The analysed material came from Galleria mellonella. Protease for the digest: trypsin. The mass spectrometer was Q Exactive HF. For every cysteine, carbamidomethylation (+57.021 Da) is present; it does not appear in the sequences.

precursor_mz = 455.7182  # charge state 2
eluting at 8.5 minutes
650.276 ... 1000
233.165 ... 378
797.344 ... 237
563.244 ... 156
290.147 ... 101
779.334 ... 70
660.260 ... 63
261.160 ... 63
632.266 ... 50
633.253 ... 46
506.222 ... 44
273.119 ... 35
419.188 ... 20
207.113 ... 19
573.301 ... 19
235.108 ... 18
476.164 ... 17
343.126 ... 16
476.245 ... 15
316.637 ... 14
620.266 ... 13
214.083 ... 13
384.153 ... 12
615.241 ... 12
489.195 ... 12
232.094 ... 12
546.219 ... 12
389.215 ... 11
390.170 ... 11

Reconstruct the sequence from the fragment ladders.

Taking the precursor at m/z 455.7182 with its charge of 2+, we get a neutral mass of 909.422 Da.

y series, reading in from the C-terminus, initial value water plus a proton (19.018):
y2 290.147: +271.129 = possibly D + R (order not shown)
y3 419.188: +129.041 = E
y4 506.222: +87.034 = S
y5 563.244: +57.022 = G
y6 650.276: +87.032 = S
y7 797.344: +147.068 = F
From the end of the y ladder to the whole peptide (MH+): 113.09 = L/I

Partial sequence: LFSGSE(271.129 Da). I and L are not distinguished.

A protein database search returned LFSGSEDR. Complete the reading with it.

271.129: DR, 271.128 by calculation
Whole peptide: calculated 909.419 Da, measured 909.422.

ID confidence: very high
Annotation: 207.113 (int. FS-CO), 214.083 (int. SGS-H2O), 232.094 (int. SGS), 233.165 (a2), 235.108 (int. FS), 261.160 (b2), 273.119 (y2-NH3), 290.147 (y2), 316.637 (y6-H2O 2+), 390.170 (y7-H2O 2+), 419.188 (y3), 489.195 (y4-NH3), 506.222 (y4), 546.219 (y5-NH3), 563.244 (y5), 632.266 (y6-H2O), 633.253 (y6-NH3), 650.276 (y6), 779.334 (y7-H2O), 797.344 (y7)